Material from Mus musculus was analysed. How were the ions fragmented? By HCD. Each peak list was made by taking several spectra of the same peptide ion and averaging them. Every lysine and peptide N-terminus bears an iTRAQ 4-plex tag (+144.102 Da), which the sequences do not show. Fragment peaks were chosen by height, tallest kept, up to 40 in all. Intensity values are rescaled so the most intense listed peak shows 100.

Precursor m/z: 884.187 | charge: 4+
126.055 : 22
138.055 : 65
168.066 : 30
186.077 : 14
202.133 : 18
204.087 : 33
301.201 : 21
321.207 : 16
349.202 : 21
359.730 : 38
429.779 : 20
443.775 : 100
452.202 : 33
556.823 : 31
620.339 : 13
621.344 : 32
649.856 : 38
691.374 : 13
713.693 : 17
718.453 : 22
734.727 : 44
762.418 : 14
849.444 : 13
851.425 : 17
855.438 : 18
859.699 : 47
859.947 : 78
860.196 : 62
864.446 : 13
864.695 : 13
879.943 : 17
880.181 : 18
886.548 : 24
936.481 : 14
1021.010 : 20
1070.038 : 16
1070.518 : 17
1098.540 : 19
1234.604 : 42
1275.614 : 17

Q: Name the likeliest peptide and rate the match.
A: GFPKPAPEEGPPELNRQS(ph)PNSSSAATSVASR [probable, 95%]

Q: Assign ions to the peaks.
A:
ion	m/z
b1	202.133
a2	321.207
b2	349.202
b4++	359.730
b6++	443.775
b8++	556.823
y6	620.339
b9++	621.344
b10++	649.856
y7	691.374
b4	718.453
y8	762.418
y9	849.444
y17-H3PO4++	851.425
prec-H3PO4++++	859.699
prec-H3PO4++++ isotope	859.947
prec-H3PO4++++ 2nd isotope	860.196
prec-NH3++++	879.943
prec-NH3++++ isotope	880.181
b6	886.548
y10	936.481
y20-H3PO4++	1021.010
y13	1234.604
y25-H3PO4++	1275.614

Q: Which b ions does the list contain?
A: b1, b2, b4, b6, b8, b9 and b10.

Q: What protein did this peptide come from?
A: Probable E3 ubiquitin-protein ligase IRF2BPL (Irf2bpl, Q8K3X4), residues 178 to 208.

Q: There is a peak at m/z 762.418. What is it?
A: Peak m/z 762.418 -> y8: the last 8 residues (AATSVASR), charge 1+.